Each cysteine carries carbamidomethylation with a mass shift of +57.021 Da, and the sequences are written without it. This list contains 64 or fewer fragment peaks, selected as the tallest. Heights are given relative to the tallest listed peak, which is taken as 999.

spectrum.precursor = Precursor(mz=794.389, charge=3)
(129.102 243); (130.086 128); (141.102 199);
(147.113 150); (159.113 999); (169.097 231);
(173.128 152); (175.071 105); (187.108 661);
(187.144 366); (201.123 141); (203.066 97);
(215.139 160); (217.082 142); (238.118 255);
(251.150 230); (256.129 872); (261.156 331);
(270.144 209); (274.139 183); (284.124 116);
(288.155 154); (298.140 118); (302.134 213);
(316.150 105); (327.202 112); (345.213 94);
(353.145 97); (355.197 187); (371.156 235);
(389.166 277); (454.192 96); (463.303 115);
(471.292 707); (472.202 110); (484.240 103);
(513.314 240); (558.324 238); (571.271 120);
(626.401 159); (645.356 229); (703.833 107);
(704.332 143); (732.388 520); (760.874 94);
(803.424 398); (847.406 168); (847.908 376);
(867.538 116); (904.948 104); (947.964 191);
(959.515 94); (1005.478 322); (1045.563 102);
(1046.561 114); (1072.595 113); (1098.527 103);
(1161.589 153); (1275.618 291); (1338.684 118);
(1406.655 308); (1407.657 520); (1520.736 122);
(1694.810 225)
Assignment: VSSVDSISSIMDDK(gg)ASSSPLNK, 0.99
PTMs: a diglycine remnant of ubiquitin on K14 | Elemental formula: C97H165N27O40S | Calculated mass: 2380.1428 Da | Explained intensity: 66% | Backbone bonds with an ion: 13 of 21 | Source protein: alpha-1,3-glucan synthase (A0A0F7SQK3) | Precursor neutral mass: 2380.145 Da
Fragment ions: 129.10: y1-H2O, 130.09: y1-NH3, 147.11: y1, 159.11: a2, 169.10: b2-H2O, 173.13: int(SI-CO), 175.07: int(SS), 187.11: b2, 201.12: int(SI), 203.07: int(DS), 256.13: b3-H2O, 261.16: y2, 270.14: int(SIS-H2O), 274.14: b3, 284.12: int(SVD-H2O), 288.16: int(SIS), 298.14: int(DSI-H2O), 302.13: int(SVD), 316.15: int(DSI), 355.20: b4-H2O, 389.17: int(SSVD), 471.29: y4, 558.32: y5, 645.36: y6, 703.83: y12^2+, 704.33: y12^2+ isotope, 732.39: y7, 803.42: y8, 847.41: y15^2+, 1045.56: y9, 1046.56: y9 isotope, 1275.62: y11, 1406.66: y12, 1407.66: y12 isotope

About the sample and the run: This sample is of Phaffia rhodozyma origin. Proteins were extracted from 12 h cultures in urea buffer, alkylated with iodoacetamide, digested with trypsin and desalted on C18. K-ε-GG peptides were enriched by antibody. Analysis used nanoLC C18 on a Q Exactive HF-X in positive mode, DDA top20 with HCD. Sample details: strain: CBS 6938; genotype: wild type; material: cells; time: 12 h culture; extract: K-ε-GG ubiquitin remnant peptide enrichment. The enzyme used for digestion was trypsin. The peptide ions were fragmented by HCD; the mass spectrometer was Q Exactive HF-X.